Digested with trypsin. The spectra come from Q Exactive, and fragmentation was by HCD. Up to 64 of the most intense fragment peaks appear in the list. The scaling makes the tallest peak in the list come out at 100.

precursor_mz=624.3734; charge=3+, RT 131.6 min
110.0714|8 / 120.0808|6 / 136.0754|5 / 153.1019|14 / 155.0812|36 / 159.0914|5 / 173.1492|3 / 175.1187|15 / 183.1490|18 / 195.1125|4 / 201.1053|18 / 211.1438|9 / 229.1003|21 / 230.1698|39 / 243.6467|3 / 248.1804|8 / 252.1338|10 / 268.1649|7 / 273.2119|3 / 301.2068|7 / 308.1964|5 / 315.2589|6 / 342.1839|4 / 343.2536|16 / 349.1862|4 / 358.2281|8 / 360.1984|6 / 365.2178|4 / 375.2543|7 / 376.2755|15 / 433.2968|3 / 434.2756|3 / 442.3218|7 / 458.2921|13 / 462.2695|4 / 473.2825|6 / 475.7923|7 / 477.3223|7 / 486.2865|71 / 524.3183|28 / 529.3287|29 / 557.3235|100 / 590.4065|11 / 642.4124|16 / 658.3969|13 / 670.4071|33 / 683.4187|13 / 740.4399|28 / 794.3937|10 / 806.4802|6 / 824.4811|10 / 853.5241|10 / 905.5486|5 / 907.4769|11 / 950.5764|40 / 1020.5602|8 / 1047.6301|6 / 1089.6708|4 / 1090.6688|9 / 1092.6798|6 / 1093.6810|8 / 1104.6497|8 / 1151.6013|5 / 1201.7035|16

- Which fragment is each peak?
  175.1187 [y1 +R], 360.1984 [y3 +GQ], 473.2825 [y4 +L], 683.4187 [y6 +PI], 740.4399 [y7 +G], 853.5241 [y8 +L], 950.5764 [y9 +P], 475.7923 [y9^2+], 1047.6301 [y10 +P], 524.3183 [y10^2+], 1104.6497 [y11 +G], 1201.7035 [y12 +P], 301.2068 [b1 +(tmt)-A], 358.2281 [b2 +G], 486.2865 [b3 +Q], 557.3235 [b4 +A], 670.4071 [b5 +I], 824.4811 [b7 +PG], 273.2119 [a1], 458.2921 [a3], 529.3287 [a4], 642.4124 [a5], 155.0812 [int PG], 183.1490 [int IP-CO], 195.1125 [int PP], 211.1438 [int IP], 252.1338 [int PGP], 268.1649 [int IPG], 308.1964 [int PPL], 349.1862 [int PGPP], 365.2178 [int IPGP], 462.2695 [int PGPPL], 230.1698 [intact tag]

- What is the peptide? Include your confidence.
  (tmt)-AGQAIPGPPLGPILGQR (high)

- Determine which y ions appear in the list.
  y1, y3, y4, y6, y7, y8, y9, y10, y11 and y12.

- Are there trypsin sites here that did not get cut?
  No missed sites.